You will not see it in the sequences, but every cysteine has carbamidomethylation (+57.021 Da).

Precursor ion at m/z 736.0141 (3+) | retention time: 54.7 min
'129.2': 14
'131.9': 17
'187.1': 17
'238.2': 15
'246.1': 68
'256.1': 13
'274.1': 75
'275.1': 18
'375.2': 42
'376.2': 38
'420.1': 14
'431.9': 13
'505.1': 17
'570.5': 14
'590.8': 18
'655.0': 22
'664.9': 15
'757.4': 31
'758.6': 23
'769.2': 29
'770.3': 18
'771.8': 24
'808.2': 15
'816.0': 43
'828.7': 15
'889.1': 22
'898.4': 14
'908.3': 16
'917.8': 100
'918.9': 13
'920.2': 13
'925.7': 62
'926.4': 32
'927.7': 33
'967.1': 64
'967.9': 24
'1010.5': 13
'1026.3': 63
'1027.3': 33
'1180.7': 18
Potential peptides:
* GHSEEGGDEQPGTPAPALSELK (very likely, 90%)
Modifications: none | Formula: C92H144N26O37 | Calculated monoisotopic mass: 2205.0186 Da | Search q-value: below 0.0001 | From protein: E3 ubiquitin-protein ligase RNFT2 (RNFT2, Q96EX2) | Location: 136-157 | Precursor neutral mass: 2205.020 Da | Order taken from the database: G1-D8, P11-T13, P14-A15, P16-K22
Peak labels:
129.2	y1-H2O+
590.8	b12++ or y12++
655.0	y13++
757.4	y7+
769.2	b8+
770.3	b8+ 13C
898.4	y18++ or b9+
908.3	y9-NH3+
925.7	y9+
1026.3	b10+
1027.3	b10+ 13C
1180.7	y12+

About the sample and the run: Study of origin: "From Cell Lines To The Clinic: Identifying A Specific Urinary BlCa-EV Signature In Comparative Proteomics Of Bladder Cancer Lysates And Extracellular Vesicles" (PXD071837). The sample was sourced from Homo sapiens. The proteins had been digested by trypsin. Precursors were fragmented using HCD; instrument: Orbitrap Eclipse. Fragment m/z values are accurate only to about 0.5.